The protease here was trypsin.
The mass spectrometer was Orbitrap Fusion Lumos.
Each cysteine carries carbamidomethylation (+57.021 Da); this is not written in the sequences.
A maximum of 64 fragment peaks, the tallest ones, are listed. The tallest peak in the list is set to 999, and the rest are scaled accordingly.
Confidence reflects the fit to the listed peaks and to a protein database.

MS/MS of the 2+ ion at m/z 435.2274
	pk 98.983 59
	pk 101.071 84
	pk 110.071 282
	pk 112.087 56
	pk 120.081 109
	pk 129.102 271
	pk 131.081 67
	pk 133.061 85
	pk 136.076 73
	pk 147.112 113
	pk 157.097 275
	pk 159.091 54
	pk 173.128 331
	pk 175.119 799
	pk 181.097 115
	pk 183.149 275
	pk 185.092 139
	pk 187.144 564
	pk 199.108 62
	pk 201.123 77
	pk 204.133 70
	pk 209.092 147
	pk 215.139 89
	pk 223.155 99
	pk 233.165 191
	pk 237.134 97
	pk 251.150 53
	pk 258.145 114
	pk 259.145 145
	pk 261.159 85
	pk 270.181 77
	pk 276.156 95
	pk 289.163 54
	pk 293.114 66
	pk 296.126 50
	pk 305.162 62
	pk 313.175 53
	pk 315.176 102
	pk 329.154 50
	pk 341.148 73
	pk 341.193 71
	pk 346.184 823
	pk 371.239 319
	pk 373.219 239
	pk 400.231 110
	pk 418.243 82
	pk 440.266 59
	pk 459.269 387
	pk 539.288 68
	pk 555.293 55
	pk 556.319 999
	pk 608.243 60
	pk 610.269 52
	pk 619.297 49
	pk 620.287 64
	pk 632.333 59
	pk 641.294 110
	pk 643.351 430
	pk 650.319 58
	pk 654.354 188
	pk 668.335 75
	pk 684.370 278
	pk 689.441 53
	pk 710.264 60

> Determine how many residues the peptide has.
It has 8 residues.

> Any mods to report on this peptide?
The answer is no.

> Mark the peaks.
175.119 → y1 +R
289.163 → y2 +N
346.184 → y3 +G
459.269 → y4 +I
556.319 → y5 +P
643.351 → y6 +S
329.154 → y3-NH3
539.288 → y5-NH3
313.175 → y6-H2O 2+
209.092 → b2-H2O
296.126 → b3-H2O
199.108 → a2
112.087 → Imm-R-NH3

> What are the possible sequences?
1. EPSPIGNR [0.99]

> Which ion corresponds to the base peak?
m/z 556.319 is labelled y5, which refers to the last 5 residues (PIGNR), charge 1+.